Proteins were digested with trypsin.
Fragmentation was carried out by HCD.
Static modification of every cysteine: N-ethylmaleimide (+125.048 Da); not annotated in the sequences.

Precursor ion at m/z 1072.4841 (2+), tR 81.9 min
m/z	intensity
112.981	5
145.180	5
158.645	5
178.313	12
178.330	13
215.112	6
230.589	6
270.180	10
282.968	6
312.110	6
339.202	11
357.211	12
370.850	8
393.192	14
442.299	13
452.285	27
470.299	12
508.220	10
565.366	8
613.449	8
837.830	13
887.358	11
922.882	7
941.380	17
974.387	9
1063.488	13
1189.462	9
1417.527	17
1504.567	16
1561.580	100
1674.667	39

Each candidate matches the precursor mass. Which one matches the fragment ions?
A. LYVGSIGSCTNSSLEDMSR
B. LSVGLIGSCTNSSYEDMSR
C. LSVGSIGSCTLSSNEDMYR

Chosen: B (LSVGLIGSCTNSSYEDMSR). b and y ions matched: 2 for A, 13 for B and 2 for C.

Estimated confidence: confident, 99%
Marked peaks: [(270.180, "int. VGL"), (339.202, "b4-18"), (357.211, "b4"), (393.192, "y3"), (442.299, "a5"), (452.285, "b5-18"), (470.299, "b5"), (508.220, "y4"), (565.366, "b6-18"), (837.830, "y14^2+"), (887.358, "y7"), (922.882, "y16^2+"), (974.387, "y8"), (1063.488, "prec-18^2+"), (1189.462, "y10"), (1417.527, "y11"), (1504.567, "y12"), (1561.580, "y13"), (1674.667, "y14")]